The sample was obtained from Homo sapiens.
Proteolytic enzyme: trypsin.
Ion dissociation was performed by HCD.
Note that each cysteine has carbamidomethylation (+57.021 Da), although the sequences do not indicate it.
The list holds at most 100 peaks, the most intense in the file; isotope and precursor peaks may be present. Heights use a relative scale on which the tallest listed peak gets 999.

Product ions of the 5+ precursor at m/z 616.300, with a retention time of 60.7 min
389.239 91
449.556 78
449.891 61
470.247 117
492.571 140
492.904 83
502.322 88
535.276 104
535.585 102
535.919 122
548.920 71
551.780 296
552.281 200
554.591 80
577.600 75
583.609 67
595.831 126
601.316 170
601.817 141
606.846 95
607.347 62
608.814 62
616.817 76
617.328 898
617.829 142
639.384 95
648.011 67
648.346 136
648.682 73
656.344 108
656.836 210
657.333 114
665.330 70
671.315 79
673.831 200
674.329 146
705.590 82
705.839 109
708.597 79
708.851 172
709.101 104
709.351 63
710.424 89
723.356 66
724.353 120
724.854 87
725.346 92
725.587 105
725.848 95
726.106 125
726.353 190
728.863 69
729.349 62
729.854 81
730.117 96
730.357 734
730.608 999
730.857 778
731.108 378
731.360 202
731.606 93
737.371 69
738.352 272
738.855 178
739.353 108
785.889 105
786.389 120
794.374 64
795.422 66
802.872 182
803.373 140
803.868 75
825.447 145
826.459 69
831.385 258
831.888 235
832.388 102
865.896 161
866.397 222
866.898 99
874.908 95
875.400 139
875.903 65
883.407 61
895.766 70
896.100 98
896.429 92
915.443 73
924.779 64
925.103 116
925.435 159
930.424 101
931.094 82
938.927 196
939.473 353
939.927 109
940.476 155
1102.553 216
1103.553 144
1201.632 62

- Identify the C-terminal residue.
  That is lysine (K).

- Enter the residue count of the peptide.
  The peptide has 25 residues.

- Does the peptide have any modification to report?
  Yes. Present: carbamylation on the N-terminus.

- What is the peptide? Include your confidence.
  [Carbamyl]-LMFRNARHYNEEGSQVYNDAHILEK 99%

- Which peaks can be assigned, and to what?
  y3 = 389.239, b10(3+) = 449.556, b10(3+) 13C = 449.891, y8(2+) = 470.247, b11(3+) = 492.571, b11(3+) 13C = 492.904, y4 = 502.322, b8(2+) = 535.276, b12(3+) = 535.585, b12(3+) 13C = 535.919, y9(2+) = 551.780, y9(2+) 13C = 552.281, b13(3+) = 554.591, b14(3+) = 583.609, y10(2+) = 601.316, y10(2+) 13C = 601.817, y5 = 639.384, y11-H2O(2+) = 656.344, y11-NH3(2+) = 656.836, y11-NH3(2+) 13C = 657.333, b10(2+) = 673.831, b10(2+) 13C = 674.329, y12(2+) = 708.851, y12(2+) 13C = 709.351, y6 = 710.424, y13-NH3(2+) = 728.863, b11-H2O(2+) = 729.349, b11-H2O(2+) 13C = 729.854, y13(2+) = 737.371, b11(2+) = 738.352, b11(2+) 13C = 738.855, b11(2+) 13C2 = 739.353, b12(2+) = 802.872, b12(2+) 13C = 803.373, b12(2+) 13C2 = 803.868, y7 = 825.447, b13(2+) = 831.385, b13(2+) 13C = 831.888, b13(2+) 13C2 = 832.388, b14-H2O(2+) = 865.896, b14-H2O(2+) 13C = 866.397, b14-H2O(2+) 13C2 = 866.898, b14(2+) = 874.908, b15-NH3(2+) = 930.424, b15(2+) = 938.927, y9 = 1102.553, y9 13C = 1103.553, y10 = 1201.632

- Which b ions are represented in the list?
  b8, b10, b11, b12, b13, b14 and b15.

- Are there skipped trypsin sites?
  It contains 2, located after R4 and R7.

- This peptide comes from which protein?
  Protein polybromo-1 (PBRM1, Q86U86), residues 592 to 616.

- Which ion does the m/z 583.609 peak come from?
  At m/z 583.609 the ion is b14(3+), which denotes the first 14 residues (LMFRNARHYNEEGS), charge 3+.